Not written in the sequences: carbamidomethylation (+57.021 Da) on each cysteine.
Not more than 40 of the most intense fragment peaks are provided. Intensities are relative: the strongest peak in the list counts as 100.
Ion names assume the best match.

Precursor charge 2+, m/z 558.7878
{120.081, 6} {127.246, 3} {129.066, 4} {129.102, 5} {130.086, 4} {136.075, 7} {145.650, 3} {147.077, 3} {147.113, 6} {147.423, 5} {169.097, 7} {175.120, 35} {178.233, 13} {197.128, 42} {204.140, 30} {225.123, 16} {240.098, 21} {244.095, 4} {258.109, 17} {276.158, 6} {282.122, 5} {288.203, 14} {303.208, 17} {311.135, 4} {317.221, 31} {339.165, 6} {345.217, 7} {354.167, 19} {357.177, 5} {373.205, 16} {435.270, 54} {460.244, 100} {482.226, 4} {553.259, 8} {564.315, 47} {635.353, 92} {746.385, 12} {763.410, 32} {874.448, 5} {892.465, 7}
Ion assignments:
ion	m/z
y5	635.353
y3	435.270
y4	564.315
a2	197.128
y1	175.120
y6	763.410
internal EQ-H2O	240.098
b3	354.167
internal EQ	258.109
b2	225.123
y6-H2O²⁺	373.205
y2	288.203
y6-NH3	746.385
b5	553.259
y7	892.465
immonium F	120.081
y7-H2O	874.448
b4	482.226
Peptide call: [-17.0265]-QIEQAEFIR 0.99
Theoretical neutral mass: 1115.5611 Da
Cleavages seen: 7 of 8
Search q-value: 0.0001
Source protein: Glycogen debranching enzyme (LOC113495376, A0A7E5VNL0)
Protein positions: 85-93
Taxon: Trichoplusia ni
Order not shown by the fragments: Q1-I2

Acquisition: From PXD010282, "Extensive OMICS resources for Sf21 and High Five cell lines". The study's record names Spodoptera frugiperda and Trichoplusia ni. Digestion enzyme: trypsin. Where isotope peaks gave a fragment's charge, it was converted to its singly charged m/z.